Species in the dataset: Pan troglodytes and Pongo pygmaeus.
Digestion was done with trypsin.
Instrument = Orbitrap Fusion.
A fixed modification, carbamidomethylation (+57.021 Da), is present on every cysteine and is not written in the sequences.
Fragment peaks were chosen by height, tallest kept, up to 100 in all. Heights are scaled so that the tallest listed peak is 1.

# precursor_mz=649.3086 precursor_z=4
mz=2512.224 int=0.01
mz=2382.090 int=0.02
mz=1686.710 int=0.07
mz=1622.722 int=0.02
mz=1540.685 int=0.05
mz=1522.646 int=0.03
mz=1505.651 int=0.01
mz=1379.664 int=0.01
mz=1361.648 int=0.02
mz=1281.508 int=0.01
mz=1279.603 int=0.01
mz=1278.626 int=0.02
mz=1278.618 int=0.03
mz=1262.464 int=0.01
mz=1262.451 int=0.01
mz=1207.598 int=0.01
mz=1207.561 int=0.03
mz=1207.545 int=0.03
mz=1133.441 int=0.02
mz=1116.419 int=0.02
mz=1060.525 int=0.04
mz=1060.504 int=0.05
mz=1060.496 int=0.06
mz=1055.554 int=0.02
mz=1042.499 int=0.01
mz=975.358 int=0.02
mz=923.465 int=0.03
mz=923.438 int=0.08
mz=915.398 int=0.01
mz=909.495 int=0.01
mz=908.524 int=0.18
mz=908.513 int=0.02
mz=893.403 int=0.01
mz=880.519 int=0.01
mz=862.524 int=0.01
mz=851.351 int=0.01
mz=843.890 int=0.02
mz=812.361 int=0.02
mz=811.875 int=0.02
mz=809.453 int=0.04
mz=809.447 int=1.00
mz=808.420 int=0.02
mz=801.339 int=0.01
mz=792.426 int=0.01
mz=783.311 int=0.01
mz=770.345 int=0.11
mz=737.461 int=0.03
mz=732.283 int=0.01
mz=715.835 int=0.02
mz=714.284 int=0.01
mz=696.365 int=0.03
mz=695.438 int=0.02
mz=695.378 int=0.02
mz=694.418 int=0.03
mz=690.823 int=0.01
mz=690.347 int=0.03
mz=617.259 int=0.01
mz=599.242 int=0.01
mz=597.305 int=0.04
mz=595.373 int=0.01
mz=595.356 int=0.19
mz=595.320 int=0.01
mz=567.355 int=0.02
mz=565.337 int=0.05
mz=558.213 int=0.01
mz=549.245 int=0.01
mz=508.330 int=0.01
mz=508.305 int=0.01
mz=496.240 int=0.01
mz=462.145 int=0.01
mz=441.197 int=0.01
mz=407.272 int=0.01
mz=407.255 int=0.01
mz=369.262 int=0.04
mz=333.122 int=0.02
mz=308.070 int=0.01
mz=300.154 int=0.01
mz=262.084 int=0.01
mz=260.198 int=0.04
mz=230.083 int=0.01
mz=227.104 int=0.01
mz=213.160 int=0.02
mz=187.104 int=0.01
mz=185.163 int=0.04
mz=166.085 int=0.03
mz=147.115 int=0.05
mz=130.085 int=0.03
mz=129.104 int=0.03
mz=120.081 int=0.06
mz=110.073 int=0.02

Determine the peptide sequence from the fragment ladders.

Precursor m/z = 649.3086, charge = 4+, neutral mass = 2593.205 Da.

The y ladder begins at 19.018 (water plus a proton) and is read from the C-terminus:
y1 147.115: +128.097 = K
y2 260.198: +113.083 = L/I
y3 407.272: +147.074 = F
y4 508.305: +101.033 = T
y5 565.337: +57.032 = G
y7 808.420: +243.083 = a gap that could be D + Q, or E + N, or G + W
y8 923.438: +115.018 = D
y9 1060.504: +137.066 = H
y10 1207.561: +147.057 = F
y11 1278.618: +71.057 = A
y12 1379.664: +101.046 = T
y? 1686.710: +307.046 = an unresolved gap
MH+ minus the last y ion: 907.50 = an unresolved gap

The b series is read from the N-terminus and starts from a proton (1.007):
b2 213.160: +212.153 = a gap that could be L/I + V
b3 369.262: +156.102 = R
b5 595.356: +226.094 = a gap that could be E + P
b6 694.418: +99.062 = V
b7 809.453: +115.035 = D
b8 908.524: +99.071 = V
b9 1055.554: +147.030 = M(+15.99)

Across the two ladders, b 1055.554 to the complement of y 1379.664: 160.00 = C(+57.02)

Sequence with mass gaps: [gap 212.153]R[gap 226.094]VDVM[+15.9949]CTAFHD[gap 243.083]GTFLK. Each L may be isoleucine.

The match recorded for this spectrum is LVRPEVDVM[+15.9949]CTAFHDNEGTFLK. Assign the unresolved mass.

The gap of 212.153 is LV, calculated 212.152.
The gap of 226.094 is PE, calculated 226.095.
The gap of 243.083 is NE, calculated 243.086.
Peptide mass: 2593.230 Da (calculated).

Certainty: secure, 99%
Fragment assignments: imm(H) 110.073 | imm(F) 120.081 | y1-NH3 130.085 | y1 147.115 | a2 185.163 | b2 213.160 | y2 260.198 | int CTA 333.122 | b3 369.262 | y3 407.272 | int PEVD 441.197 | y4 508.305 | y5 565.337 | b5 595.356 | b6 694.418 | y13²⁺ 770.345 | b7-NH3 792.426 | y7 808.420 | b7 809.453 | y15²⁺ 893.403 | b8 908.524 | y8 923.438 | y9-H2O 1042.499 | b9 1055.554 | y9 1060.504 | y10 1207.561 | y11 1278.618 | y12-H2O 1361.648 | y12 1379.664 | y13-NH3 1522.646 | y14-CH4SO 1622.722 | y14 1686.710 | y20 2382.090